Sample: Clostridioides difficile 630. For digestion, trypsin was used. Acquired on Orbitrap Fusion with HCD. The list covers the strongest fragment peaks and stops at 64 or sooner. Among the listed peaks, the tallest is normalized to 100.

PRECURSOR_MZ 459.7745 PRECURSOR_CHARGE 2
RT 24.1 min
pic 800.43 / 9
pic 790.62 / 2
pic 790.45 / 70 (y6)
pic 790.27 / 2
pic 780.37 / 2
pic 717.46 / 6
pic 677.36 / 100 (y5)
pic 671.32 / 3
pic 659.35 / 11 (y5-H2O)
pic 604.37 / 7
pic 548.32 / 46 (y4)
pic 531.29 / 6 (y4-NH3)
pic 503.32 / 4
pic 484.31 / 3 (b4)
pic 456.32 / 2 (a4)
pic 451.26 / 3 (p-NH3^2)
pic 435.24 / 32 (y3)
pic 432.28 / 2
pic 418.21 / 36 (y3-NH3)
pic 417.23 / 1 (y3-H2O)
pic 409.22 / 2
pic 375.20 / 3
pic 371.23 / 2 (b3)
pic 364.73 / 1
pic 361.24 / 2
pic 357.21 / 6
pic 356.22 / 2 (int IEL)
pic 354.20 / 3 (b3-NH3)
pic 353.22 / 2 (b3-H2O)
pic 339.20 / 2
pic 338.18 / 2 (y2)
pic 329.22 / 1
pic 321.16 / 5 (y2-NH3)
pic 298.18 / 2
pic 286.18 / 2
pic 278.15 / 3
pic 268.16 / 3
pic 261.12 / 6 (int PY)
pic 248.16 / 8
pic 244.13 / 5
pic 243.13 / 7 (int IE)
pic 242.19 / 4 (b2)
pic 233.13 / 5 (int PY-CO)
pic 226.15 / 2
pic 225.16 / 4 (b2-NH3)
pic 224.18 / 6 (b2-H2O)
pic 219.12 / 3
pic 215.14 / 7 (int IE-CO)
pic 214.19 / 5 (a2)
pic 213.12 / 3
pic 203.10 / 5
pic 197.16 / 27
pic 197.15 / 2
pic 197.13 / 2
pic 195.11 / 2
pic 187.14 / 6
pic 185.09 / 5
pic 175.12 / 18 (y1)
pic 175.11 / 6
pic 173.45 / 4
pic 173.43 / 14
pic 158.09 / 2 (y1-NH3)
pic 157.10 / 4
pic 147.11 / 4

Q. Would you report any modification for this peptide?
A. No modification to report.

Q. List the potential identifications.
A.
1) KIELPYR, 0.99

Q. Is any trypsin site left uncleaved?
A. Missed after K1; count 1.